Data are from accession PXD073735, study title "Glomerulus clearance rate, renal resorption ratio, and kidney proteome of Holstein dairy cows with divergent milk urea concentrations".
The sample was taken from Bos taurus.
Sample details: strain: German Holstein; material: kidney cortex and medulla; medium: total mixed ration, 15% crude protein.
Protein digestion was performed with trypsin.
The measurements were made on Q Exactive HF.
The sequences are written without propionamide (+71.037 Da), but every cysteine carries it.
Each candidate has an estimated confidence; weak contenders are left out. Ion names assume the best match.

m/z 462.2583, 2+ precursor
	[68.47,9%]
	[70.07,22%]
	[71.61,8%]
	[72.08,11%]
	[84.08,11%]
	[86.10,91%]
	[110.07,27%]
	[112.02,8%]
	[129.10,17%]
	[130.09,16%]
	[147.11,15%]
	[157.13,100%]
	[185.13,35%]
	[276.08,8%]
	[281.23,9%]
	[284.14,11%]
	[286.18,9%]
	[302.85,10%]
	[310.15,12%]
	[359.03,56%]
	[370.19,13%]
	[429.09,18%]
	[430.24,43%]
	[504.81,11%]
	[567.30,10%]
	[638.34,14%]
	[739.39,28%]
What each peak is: 147.11: y1+, 430.24: y3+, 567.30: y4+, 638.34: y5+, 739.39: y6+, 370.19: y6++, 185.13: b2+, 286.18: b3+, 129.10: y1-H2O+, 130.09: y1-NH3+, 157.13: a2+, 310.15: int. TAH, 70.07: imm(P), 84.08: imm(K-NH3), 86.10: imm(L/I), 110.07: imm(H)
Top hit: ALTAHPWK
Confidence in the match: firm
Formula: C44H66N12O10
Calculated monoisotopic mass: 922.5025 Da
Share of listed intensity explained: 74%
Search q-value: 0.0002
Neutral mass: 922.502 Da
Residues whose order the peaks leave open: A1-L2, P6-W7